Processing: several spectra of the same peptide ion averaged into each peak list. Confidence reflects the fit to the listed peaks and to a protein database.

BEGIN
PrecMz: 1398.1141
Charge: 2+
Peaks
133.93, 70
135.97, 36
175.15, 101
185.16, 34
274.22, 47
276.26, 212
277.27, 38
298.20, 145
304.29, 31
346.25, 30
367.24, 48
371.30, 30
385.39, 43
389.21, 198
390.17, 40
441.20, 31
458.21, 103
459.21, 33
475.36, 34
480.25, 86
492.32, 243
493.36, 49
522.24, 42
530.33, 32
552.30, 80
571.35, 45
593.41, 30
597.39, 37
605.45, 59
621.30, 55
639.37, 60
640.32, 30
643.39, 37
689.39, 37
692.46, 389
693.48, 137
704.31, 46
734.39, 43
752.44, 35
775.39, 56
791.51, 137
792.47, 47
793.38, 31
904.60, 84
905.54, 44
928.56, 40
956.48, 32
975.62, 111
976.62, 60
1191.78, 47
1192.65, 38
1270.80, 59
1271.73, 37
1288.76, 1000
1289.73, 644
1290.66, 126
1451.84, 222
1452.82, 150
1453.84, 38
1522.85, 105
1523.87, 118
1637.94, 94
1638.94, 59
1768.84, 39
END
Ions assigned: y1 175.15; y2 304.29; y4 492.32; y5 605.45; y6 692.46; y7 791.51; y8 904.60; y9 975.62; y11 1191.78; y12 1288.76; y13 1451.84; y14 1522.85; y15 1637.94; y16 1768.84; b2 276.26; b3 389.21; b4 552.30; b5 639.37; b6 752.44; y4-17 475.36; y12-18 1270.80; b3-18 371.30; b5-18 621.30; b6-18 734.39; b3 isotope 390.17; y4 isotope 493.36; b5 isotope 640.32; y6 isotope 693.48; y7 isotope 792.47; y8 isotope 905.54; y9 isotope 976.62; y11 isotope 1192.65; y12 isotope 1289.73; y13 isotope 1452.82; y14 isotope 1523.87; y15 isotope 1638.94
Top candidate: DC(cam)IYSLC(cam)DMDAYPSEALVSISTER [very high, 99%]
Molecular formula: C117H183N29O44S3; Monoisotopic mass: 2794.2136 Da; Explained intensity: 78%; Order not shown by the fragments: D1-C2, C7-D8, S14-E15, S21-T22

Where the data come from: The sample is from Zea mays. Fragmentation by HCD. Fragment m/z values are accurate only to about 0.5.